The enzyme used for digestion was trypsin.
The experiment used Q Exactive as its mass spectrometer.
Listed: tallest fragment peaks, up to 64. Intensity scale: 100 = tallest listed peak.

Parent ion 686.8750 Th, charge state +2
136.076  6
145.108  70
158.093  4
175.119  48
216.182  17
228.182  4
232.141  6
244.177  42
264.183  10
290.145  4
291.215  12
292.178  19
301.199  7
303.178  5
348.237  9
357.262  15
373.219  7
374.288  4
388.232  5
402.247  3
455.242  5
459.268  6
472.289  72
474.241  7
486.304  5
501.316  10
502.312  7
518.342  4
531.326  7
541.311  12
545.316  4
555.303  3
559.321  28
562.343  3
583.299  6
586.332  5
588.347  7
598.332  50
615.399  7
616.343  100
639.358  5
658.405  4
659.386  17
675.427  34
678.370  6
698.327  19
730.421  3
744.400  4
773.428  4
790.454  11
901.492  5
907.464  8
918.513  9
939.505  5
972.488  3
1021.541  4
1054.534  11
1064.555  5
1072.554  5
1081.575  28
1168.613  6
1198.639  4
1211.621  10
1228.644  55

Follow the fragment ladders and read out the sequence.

The precursor sits at m/z 686.8750 with charge 2+, so the neutral mass is 1371.735 Da.

y-ion ladder, read starting at the C-terminus, from H2O plus a proton (19.018):
y1 175.119: +156.101 = R
y2 290.145: +115.026 = D
y3 562.343: +272.198 = K(+144.10)
y4 675.427: +113.084 = L/I
y5 790.454: +115.027 = D
y6 918.513: +128.059 = Q
y7 1081.575: +163.062 = Y
Whole peptide (MH+) minus the last y ion: 291.17 = F with the terminal +144.10

Starting from a proton (1.007), the b series reads from the N-terminus:
b1 292.178: +291.171 = F with the terminal +144.10
b2 455.242: +163.064 = Y
b3 583.299: +128.057 = Q
b4 698.327: +115.028 = D
b ion 1198.639: +500.312 = an open gap
Taking water and the last b ion from MH+ leaves 156.09 = R

Matched peptide: [iTRAQ4plex]-FYQDLK[iTRAQ4plex]DR. Calculated mass: 1371.739 Da. Note that the steps do not separate L from I.

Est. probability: 0.99
Annotation: 136.076 Imm-Y; 145.108 whole tag; 158.093 y1-NH3; 175.119 y1; 264.183 a1; 290.145 y2; 292.178 b1; 455.242 b2; 501.316 DLK[iTRAQ4plex] internal; 545.316 y3-NH3; 555.303 a3; 562.343 y3; 583.299 b3; 616.343 DLK[iTRAQ4plex]D internal; 658.405 y4-NH3; 675.427 y4; 678.370 precursor-NH3^2; 698.327 b4; 773.428 y5-NH3; 790.454 y5; 901.492 y6-NH3; 918.513 y6; 1064.555 y7-NH3; 1081.575 y7; 1198.639 b7